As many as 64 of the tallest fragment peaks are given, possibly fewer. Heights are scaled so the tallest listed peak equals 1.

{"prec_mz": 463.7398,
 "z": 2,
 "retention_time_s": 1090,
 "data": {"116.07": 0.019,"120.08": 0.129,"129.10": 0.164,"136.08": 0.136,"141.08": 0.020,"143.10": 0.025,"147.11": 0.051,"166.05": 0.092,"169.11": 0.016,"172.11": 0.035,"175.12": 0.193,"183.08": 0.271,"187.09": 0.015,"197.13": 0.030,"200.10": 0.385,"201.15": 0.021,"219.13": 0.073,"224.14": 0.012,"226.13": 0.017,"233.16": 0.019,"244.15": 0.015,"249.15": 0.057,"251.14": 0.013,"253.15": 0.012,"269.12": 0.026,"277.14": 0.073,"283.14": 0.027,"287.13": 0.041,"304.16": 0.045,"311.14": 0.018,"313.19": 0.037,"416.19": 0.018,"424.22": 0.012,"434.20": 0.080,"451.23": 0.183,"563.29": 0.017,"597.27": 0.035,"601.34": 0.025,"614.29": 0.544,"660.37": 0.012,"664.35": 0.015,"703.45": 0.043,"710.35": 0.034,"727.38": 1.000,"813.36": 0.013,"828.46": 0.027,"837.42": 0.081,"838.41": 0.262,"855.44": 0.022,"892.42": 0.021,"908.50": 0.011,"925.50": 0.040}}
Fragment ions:
mz,ion
120.08,imm F
136.08,imm Y
172.11,a2
175.12,y1
183.08,b2-NH3
200.10,b2
283.14,int YF-CO
287.13,y2-NH3
304.16,y2
311.14,int YF
313.19,b3
424.22,int LYF
434.20,y3-NH3
451.23,y3
597.27,y4-NH3
614.29,y4
710.35,y5-NH3
727.38,y5
837.42,y6-H2O
838.41,y6-NH3
855.44,y6
Proposed peptides:
1. AQLYFER, high
Modified residues: none | Chemical formula: C43H63N11O12 | Precursor mass error: -0.8 ppm | Matched intensity: 78% | Bond coverage: 6 of 6 | Observed mass: 925.465 Da | Residues the ladder does not order: none

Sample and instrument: The proteins were cleaved with trypsin.